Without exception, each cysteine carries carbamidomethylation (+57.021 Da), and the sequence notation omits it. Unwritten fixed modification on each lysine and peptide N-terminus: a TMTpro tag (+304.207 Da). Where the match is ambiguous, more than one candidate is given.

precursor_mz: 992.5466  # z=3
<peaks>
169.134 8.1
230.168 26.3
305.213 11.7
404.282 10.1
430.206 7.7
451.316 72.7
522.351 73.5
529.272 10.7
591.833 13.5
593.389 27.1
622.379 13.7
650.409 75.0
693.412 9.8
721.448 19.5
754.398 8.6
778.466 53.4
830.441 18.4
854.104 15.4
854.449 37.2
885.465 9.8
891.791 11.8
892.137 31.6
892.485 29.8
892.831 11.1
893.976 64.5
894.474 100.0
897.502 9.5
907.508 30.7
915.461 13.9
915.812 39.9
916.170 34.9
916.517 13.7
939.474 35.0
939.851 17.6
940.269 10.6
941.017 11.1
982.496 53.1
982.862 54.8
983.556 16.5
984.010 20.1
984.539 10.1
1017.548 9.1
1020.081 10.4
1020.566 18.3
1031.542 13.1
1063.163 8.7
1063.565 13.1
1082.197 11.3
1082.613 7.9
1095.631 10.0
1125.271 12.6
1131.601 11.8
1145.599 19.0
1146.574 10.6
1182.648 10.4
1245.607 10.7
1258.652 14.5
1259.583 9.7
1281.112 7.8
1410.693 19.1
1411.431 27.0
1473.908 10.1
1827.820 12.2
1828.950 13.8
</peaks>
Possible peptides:
* VYLQNEYKFSPTDFLAK: 90%
Modifications: only the fixed ones
Monoisotopic mass: 2974.6626 Da
Precursor error: -15.0 ppm
Bonds covered: 5 of 16
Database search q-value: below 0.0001
Measured neutral mass: 2974.618 Da
Annotated peaks:
<peaks>
169.134 8.1 (unassigned)
230.168 26.3 (unassigned)
305.213 11.7 (whole tag)
404.282 10.1 (b1)
430.206 7.7 (unassigned)
451.316 72.7 (y1)
522.351 73.5 (y2)
529.272 10.7 (unassigned)
591.833 13.5 (y8(2+))
593.389 27.1 (unassigned)
622.379 13.7 (unassigned)
650.409 75.0 (unassigned)
693.412 9.8 (unassigned)
721.448 19.5 (unassigned)
754.398 8.6 (unassigned)
778.466 53.4 (unassigned)
830.441 18.4 (unassigned)
854.104 15.4 (unassigned)
854.449 37.2 (unassigned)
885.465 9.8 (unassigned)
891.791 11.8 (unassigned)
892.137 31.6 (unassigned)
892.485 29.8 (unassigned)
892.831 11.1 (unassigned)
893.976 64.5 (unassigned)
894.474 100.0 (unassigned)
897.502 9.5 (b9(2+))
907.508 30.7 (unassigned)
915.461 13.9 (unassigned)
915.812 39.9 (unassigned)
916.170 34.9 (unassigned)
916.517 13.7 (unassigned)
939.474 35.0 (unassigned)
939.851 17.6 (unassigned)
940.269 10.6 (unassigned)
941.017 11.1 (b10(2+))
982.496 53.1 (unassigned)
982.862 54.8 (unassigned)
983.556 16.5 (unassigned)
984.010 20.1 (unassigned)
984.539 10.1 (unassigned)
1017.548 9.1 (unassigned)
1020.081 10.4 (unassigned)
1020.566 18.3 (unassigned)
1031.542 13.1 (b12-NH3(2+))
1063.163 8.7 (unassigned)
1063.565 13.1 (unassigned)
1082.197 11.3 (unassigned)
1082.613 7.9 (unassigned)
1095.631 10.0 (y7)
1125.271 12.6 (unassigned)
1131.601 11.8 (unassigned)
1145.599 19.0 (unassigned)
1146.574 10.6 (unassigned)
1182.648 10.4 (y8)
1245.607 10.7 (unassigned)
1258.652 14.5 (unassigned)
1259.583 9.7 (unassigned)
1281.112 7.8 (unassigned)
1410.693 19.1 (unassigned)
1411.431 27.0 (unassigned)
1473.908 10.1 (unassigned)
1827.820 12.2 (unassigned)
1828.950 13.8 (unassigned)
</peaks>

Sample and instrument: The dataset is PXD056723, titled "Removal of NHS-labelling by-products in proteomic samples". The study covers Homo sapiens and Bos taurus. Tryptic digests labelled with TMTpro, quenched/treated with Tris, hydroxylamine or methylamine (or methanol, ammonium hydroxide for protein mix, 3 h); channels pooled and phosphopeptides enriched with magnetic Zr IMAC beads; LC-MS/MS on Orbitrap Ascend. Sample conditions: strain: Expi293; material: cell line tryptic peptides; treatment: Tris quench. Digest: trypsin. The mass spectrometer used was Orbitrap Ascend, with HCD as the fragmentation method.